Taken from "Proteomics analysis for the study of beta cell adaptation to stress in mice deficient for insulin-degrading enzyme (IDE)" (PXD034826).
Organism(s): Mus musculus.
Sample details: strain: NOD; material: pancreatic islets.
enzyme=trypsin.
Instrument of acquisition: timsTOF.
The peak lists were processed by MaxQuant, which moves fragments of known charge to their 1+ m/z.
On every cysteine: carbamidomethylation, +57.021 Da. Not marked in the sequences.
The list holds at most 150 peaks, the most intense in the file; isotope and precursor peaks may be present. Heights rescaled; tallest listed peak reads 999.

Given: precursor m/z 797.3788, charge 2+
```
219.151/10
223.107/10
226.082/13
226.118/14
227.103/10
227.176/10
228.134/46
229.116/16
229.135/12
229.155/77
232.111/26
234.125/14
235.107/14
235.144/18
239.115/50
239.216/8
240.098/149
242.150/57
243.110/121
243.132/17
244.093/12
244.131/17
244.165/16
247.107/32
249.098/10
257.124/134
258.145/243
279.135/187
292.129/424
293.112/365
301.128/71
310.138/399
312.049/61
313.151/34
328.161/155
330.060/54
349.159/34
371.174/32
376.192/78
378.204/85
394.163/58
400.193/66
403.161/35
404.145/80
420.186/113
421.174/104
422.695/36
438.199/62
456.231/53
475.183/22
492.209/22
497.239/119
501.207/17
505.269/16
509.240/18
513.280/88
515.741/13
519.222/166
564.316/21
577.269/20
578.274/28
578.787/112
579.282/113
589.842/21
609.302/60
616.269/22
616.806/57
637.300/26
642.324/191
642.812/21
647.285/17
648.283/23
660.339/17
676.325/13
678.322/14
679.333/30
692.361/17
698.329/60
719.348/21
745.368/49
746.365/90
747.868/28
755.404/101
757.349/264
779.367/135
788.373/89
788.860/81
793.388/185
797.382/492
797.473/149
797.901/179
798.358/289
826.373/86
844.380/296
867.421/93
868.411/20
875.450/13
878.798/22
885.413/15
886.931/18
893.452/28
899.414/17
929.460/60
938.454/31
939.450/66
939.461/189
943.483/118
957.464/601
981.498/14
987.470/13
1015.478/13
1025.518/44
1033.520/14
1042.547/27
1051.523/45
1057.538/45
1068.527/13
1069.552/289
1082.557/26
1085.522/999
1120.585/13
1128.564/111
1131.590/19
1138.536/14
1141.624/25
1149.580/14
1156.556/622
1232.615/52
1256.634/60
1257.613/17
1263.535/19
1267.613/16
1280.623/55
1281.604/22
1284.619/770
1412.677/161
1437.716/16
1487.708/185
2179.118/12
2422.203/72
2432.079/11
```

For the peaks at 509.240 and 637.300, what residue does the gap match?
The peaks are 128.060 apart, matching glutamine (Q) with residue mass 128.059.

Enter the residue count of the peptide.
13 residues.

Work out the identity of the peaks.
- 229.116: internal-DL
- 242.150: internal-LQ
- 243.132: internal-LE
- 244.093: internal-QD
- 257.124: internal-QQ
- 292.129: y2-H2O
- 293.112: y2-NH3
- 310.138: y2
- 328.161: internal-QAQ
- 400.193: b3
- 420.186: y3-H2O
- 421.174: y3-NH3
- 422.695: b7^2
- 438.199: y3
- 492.209: y4-NH3
- 509.240: y4
- 513.280: b4
- 578.787: b10^2
- 637.300: y5
- 642.324: b5
- 642.812: b11^2
- 698.329: b12-NH3^2
- 757.349: b6
- 788.373: prec-H2O^2
- 788.860: prec-NH3^2
- 797.382: prec^2
- 826.373: b7-H2O
- 844.380: b7
- 939.450: b8-H2O
- 957.464: b8
- 1085.522: b9
- 1128.564: a10
- 1138.536: b10-H2O
- 1156.556: b10
- 1267.613: b11-NH3
- 1284.619: b11
- 1412.677: b12

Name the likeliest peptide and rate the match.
{"RQDLEDSLQAQQY": "high, 99%"}

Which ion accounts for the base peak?
m/z 1085.522: b9, the first 9 residues (RQDLEDSLQ), charge 1+.

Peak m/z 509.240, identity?
The peak at m/z 509.240 comes from y4, that is, the last 4 residues (AQQY), charge 1+.